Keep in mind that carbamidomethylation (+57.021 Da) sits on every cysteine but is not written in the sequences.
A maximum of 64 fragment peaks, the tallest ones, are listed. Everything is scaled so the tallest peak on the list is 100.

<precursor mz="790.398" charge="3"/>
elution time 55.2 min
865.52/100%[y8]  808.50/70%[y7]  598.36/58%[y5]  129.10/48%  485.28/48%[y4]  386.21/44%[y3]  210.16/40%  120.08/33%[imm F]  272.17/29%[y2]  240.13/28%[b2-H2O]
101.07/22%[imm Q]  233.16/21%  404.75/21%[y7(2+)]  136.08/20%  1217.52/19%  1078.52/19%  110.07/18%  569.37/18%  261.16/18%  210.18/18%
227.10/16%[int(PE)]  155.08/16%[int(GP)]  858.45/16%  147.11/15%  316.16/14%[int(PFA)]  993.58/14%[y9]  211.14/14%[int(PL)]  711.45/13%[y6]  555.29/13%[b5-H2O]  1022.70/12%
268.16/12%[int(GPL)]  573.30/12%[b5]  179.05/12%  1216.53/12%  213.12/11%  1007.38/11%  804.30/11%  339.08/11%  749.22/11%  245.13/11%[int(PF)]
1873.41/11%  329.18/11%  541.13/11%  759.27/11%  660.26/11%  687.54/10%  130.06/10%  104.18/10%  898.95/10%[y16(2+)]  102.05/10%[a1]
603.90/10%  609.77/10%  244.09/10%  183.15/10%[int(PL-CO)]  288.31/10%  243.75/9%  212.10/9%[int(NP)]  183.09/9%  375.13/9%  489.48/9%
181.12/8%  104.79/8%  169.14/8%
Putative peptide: EKPFAPEFEGDEQGPLLVNPR [high]
PTMs: none; Formula: C107H161N27O34; Calculated monoisotopic mass: 2368.1699 Da; Bonds covered: 9 of 20; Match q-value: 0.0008; Protein: Titin-like isoform X3 (LOC116288075, A0A6P8HDK5); Location: 6233-6253; Precursor neutral mass: 2368.172 Da; Residues the ladder does not order: E1-A5, P6-E12, P20-R21

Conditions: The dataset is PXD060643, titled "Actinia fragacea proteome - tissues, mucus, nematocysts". This sample is of Actinia fragacea origin. Sample details: extract: SDT buffer protein extract, trypsin digest. Proteins were cut into peptides with trypsin. Spectra were acquired on Q Exactive HF.